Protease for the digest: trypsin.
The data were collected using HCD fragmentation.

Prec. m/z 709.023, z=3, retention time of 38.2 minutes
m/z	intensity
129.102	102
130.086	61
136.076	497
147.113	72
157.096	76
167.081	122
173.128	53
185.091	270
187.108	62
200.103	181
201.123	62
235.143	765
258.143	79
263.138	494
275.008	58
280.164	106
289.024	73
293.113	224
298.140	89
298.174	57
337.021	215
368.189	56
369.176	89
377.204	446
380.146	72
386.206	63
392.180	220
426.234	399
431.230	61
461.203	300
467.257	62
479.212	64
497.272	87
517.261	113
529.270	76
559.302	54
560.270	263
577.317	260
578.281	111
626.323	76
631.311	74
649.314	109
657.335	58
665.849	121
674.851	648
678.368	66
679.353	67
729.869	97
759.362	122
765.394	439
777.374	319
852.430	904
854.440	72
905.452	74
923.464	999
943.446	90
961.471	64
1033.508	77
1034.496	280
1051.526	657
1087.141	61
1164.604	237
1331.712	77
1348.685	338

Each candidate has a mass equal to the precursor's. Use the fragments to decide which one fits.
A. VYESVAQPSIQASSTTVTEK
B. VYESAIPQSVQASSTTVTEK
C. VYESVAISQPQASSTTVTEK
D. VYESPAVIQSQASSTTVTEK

A.

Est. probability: 0.99
Peak identities: y1-H2O at 129.102, y1-NH3 at 130.086, Y immonium at 136.076, y1 at 147.113, int. PS-CO at 157.096, int. PS-H2O at 167.081, int. SI-CO at 173.128, int. PS at 185.091, int. SV at 187.108, int. AQ at 200.103, int. SI at 201.123, a2 at 235.143, y2-H2O at 258.143, b2 at 263.138, int. PSI-H2O at 280.164, int. YE at 293.113, int. PSI at 298.174, y3 at 377.204, int. YES at 380.146, b3 at 392.180, int. QPSI at 426.234, b4-H2O at 461.203, b4 at 479.212, int. PSIQA at 497.272, y10-H2O++ at 517.261, y5-H2O at 559.302, b5-H2O at 560.270, y5 at 577.317, b5 at 578.281, y12++ at 626.323, b6-H2O at 631.311, b6 at 649.314, y13-H2O++ at 665.849, y13++ at 674.851, y6 at 678.368, y14-H2O++ at 729.869, b7-H2O at 759.362, y7 at 765.394, b7 at 777.374, y8 at 852.430, y9-H2O at 905.452, y9 at 923.464, b9-H2O at 943.446, b9 at 961.471, y10-H2O at 1033.508, y10-NH3 at 1034.496, y10 at 1051.526, y11 at 1164.604, y13 at 1348.685